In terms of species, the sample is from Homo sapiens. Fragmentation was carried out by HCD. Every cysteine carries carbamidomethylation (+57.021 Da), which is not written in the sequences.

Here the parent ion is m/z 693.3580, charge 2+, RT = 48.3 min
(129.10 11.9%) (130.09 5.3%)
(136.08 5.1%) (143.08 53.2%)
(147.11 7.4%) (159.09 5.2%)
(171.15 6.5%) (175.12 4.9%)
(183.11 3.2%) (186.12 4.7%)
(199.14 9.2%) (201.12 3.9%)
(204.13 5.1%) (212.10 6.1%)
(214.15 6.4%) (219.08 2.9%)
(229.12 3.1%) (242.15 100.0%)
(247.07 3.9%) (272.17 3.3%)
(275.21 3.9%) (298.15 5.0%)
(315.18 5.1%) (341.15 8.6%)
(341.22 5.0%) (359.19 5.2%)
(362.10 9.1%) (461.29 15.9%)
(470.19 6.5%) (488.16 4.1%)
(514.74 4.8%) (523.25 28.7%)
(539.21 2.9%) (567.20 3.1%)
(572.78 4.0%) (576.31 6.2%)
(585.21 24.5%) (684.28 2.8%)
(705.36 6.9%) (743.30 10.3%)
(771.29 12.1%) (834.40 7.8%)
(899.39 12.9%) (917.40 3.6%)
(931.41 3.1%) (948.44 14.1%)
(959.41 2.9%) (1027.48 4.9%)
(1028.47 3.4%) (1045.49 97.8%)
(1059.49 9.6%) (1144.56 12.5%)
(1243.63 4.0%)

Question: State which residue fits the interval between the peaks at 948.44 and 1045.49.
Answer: The difference is 97.05, which corresponds to proline (P), residue mass 97.05.

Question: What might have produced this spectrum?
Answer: (carb)-VVVPNEEDWKK
Confidence in the match: 99%

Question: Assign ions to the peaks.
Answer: y1 (147.11); y2 (275.21); y3 (461.29); y4 (576.31); y5 (705.36); y6 (834.40); y7 (948.44); y8 (1045.49); y8++ (523.25); y9 (1144.56); y9++ (572.78); y10 (1243.63); b1 (143.08); b2 (242.15); b3 (341.22); y1-H2O (129.10); y1-NH3 (130.09); y7-NH3 (931.41); y8-H2O (1027.48); y8-NH3 (1028.47); y8-NH3++ (514.74); a2 (214.15); VV-CO internal (171.15); VV internal (199.14); PN internal (212.10); WK internal (315.18); PNE internal (341.15); PNEE internal (470.19); NEED internal (488.16); PNEED internal (585.21); PNEEDW internal (771.29); immonium W (159.09)

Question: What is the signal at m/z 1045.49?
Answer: mz=1045.49; ion=y8; description=the last 8 residues (PNEEDWKK), charge 1+

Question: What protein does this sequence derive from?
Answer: Heterogeneous nuclear ribonucleoprotein U-like protein 2 (HNRNPUL2, Q1KMD3), residues 561 to 571.

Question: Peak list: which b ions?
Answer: b1, b2 and b3.